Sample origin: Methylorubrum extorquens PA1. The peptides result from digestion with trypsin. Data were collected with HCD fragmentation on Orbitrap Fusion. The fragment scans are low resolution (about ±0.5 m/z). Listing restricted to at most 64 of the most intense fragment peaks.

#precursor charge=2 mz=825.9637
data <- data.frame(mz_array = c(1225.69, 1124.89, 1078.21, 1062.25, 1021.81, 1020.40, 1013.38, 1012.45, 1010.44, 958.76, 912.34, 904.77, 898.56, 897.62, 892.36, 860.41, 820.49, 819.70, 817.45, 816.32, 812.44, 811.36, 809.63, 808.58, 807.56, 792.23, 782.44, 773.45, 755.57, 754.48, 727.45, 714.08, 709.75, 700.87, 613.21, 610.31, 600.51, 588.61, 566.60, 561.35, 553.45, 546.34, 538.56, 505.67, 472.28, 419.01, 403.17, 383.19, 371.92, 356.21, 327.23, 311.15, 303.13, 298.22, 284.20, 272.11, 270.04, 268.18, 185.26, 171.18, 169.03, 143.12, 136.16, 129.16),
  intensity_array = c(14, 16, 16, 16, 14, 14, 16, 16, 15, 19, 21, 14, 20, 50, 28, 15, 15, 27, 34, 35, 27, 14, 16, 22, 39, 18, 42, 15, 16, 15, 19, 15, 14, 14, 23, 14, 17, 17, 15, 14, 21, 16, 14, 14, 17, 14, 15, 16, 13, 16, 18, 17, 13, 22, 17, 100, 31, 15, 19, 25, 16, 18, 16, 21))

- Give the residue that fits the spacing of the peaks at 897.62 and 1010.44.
  The separation is 112.82, consistent with leucine or isoleucine (L/I) at residue mass 113.08.

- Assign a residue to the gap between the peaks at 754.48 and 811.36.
  Delta = 56.88; match: glycine (G) (residue mass 57.02).

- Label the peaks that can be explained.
  y2 +PR	272.11
y6	727.45
y8 +GI	897.62
y9 +I	1010.44
y10 +N	1124.89
b2 +AV	171.18
b3 +V	270.04
b8	754.48
b9 +G	811.36
y5-H2O	610.31
a2	143.12
y8 isotope	898.56

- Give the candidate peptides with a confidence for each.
  AVVEGANIGIVQIDPR
Match confidence: 0.99